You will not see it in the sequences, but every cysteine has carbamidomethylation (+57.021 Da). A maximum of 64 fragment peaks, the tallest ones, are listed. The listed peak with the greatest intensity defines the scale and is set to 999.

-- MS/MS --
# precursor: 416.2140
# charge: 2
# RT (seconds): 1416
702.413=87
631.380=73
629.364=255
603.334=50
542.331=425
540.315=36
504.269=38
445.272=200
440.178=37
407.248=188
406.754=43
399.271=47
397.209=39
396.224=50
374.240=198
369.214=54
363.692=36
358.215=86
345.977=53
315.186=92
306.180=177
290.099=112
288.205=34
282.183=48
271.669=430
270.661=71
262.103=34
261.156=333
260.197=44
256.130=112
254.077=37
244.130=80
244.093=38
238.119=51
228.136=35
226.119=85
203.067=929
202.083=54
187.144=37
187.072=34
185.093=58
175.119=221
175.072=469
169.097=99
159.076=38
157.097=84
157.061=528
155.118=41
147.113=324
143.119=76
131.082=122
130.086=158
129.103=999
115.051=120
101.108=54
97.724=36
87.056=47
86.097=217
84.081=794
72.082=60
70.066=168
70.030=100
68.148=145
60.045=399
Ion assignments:
147.113	y1
261.156	y2
374.240	y3
542.331	y5
271.669	y5++
629.364	y6
315.186	y6++
203.067	b2
290.099	b3
129.103	y1-H2O
130.086	y1-NH3
244.130	y2-NH3
306.180	y6-H2O++
363.692	y7-H2O++
440.178	b5-H2O
60.045	a1
175.072	a2
262.103	a3
157.097	int. SP-CO
169.097	int. PA
185.093	int. SP
228.136	int. LN
238.119	int. SPA-H2O
256.130	int. SPA
282.183	int. PAL
369.214	int. SPAL
396.224	int. PALN
70.066	Imm-P
84.081	Imm-K-NH3
86.097	Imm-L/I
87.056	Imm-N
101.108	Imm-K
Shortlist:
1. SDSPALNK, 99%
Explained intensity: 72%
Protein: Small ribosomal subunit protein uS12 (rpsL, P0A0G7)
Location: 19-26
Observed mass: 830.413 Da

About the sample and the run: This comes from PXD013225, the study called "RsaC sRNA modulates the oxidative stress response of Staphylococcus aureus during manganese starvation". The sample derives from Staphylococcus aureus. Cytoplasmic protein extracts from cells grown 6 h, trypsin digestion, label-free spectral count nanoLC-MS/MS (TripleTOF 5600 or Q Exactive), in triplicate. Experimental condition: material: cytoplasmic proteins; method: label-free nanoLC-MS/MS. Peptides were generated by digestion with trypsin.